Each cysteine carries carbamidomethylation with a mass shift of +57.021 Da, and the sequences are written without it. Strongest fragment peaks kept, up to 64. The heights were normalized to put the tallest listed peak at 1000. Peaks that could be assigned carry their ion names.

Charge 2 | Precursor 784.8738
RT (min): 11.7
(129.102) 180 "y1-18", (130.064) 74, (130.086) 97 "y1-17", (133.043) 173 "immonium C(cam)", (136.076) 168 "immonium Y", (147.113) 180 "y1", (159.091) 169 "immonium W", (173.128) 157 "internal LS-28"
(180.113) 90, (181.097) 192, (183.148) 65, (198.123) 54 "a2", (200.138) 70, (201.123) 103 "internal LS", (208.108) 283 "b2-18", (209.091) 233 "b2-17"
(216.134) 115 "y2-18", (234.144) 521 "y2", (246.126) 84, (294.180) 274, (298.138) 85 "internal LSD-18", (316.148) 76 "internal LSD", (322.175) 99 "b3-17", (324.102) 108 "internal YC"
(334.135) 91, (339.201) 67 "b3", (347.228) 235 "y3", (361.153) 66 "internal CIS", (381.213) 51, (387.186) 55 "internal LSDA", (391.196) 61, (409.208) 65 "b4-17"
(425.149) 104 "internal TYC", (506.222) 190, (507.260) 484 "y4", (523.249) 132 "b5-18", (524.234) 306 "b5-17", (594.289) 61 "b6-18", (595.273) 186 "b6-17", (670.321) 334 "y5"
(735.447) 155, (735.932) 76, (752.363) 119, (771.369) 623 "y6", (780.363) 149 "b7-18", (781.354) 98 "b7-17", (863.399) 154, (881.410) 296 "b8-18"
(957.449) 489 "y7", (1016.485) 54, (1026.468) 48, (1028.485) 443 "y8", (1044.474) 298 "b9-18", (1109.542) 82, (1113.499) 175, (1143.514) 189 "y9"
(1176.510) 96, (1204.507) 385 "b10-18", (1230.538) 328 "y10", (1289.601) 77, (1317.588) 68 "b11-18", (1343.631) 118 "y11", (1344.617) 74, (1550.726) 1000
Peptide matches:
#1 QPLSDAWTYCISK: 99%
Calculated monoisotopic mass: 1567.7341 Da
Precursor error: -0.7 ppm
Share of listed intensity explained: 71%
Precursor neutral mass: 1567.733 Da

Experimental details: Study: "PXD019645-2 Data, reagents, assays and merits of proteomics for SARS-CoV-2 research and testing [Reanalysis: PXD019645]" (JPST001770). Digestion enzyme: trypsin. Which instrument? Orbitrap Fusion Lumos.